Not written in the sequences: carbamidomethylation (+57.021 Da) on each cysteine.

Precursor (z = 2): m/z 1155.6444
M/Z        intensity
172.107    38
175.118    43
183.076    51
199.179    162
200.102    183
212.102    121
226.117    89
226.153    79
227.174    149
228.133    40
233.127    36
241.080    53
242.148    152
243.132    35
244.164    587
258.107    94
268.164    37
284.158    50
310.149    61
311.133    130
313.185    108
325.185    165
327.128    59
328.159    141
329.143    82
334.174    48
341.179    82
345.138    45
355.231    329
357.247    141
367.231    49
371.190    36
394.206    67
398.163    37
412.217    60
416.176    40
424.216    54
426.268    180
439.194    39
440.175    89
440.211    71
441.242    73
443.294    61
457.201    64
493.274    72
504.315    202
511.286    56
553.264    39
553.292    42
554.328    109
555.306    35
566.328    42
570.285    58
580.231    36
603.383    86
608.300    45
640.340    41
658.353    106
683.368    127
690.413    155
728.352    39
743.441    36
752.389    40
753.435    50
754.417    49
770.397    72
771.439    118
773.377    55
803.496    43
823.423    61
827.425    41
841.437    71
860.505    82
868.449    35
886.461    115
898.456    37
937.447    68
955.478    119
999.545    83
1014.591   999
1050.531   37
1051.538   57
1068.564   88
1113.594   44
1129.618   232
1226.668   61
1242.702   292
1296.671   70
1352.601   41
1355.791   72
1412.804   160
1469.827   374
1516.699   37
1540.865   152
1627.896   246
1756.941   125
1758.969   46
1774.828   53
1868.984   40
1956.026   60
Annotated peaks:
- 244.16: y2
- 357.25: y3
- 504.32: y4
- 603.38: y5
- 690.41: y6
- 803.50: y7
- 1014.59: y9
- 1129.62: y10
- 1242.70: y11
- 1355.79: y12
- 1412.80: y13
- 1469.83: y14
- 1540.87: y15
- 1627.90: y16
- 1756.94: y17
- 1956.03: y19
- 227.17: b2
- 355.23: b3
- 426.27: b4
- 554.33: b5
- 683.37: b6
- 770.40: b7
- 841.44: b8
- 898.46: b9
- 955.48: b10
- 1068.56: b11
- 1296.67: b13
- 226.15: y2-H2O
- 752.39: b7-H2O
- 823.42: b8-H2O
- 1051.54: b11-NH3
- 199.18: a2
- 172.11: internal QA-CO
- 200.10: internal QA
- 212.10: internal PN
- 228.13: internal NL
- 242.15: internal LQ
- 258.11: internal QE
- 311.13: internal AQE-H2O
- 313.19: internal LQA
- 325.19: internal PNL
- 327.13: internal DPN
- 328.16: internal QAQ
- 329.14: internal AQE
- 334.17: internal SVF
- 345.14: internal QES
- 412.22: internal PNLS
- 416.18: internal AQES
- 440.21: internal LDPN
- 441.24: internal LQAQ
- 457.20: internal QAQE
- 511.29: internal PNLSV
- 658.35: internal PNLSVF
Sequence: LLQAQESAGGILDPNLSVFLPK (0.99)
Modifications: none
Chemical formula: C105H172N26O32
Calculated monoisotopic mass: 2309.2631 Da
Precursor mass error: +4.8 ppm
Bond coverage: 18 of 21
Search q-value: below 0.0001
From protein: Desmoplakin b (LOC115591463, A0A671W225)
Protein's organism: Sparus aurata
Neutral mass: 2309.274 Da
Residues whose order the peaks leave open: P14-N15, P21-K22

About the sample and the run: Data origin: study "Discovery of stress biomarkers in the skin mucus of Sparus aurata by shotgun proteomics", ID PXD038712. The origin of the sample is Sparus aurata. The protease here was trypsin. The measurements were made on Q Exactive.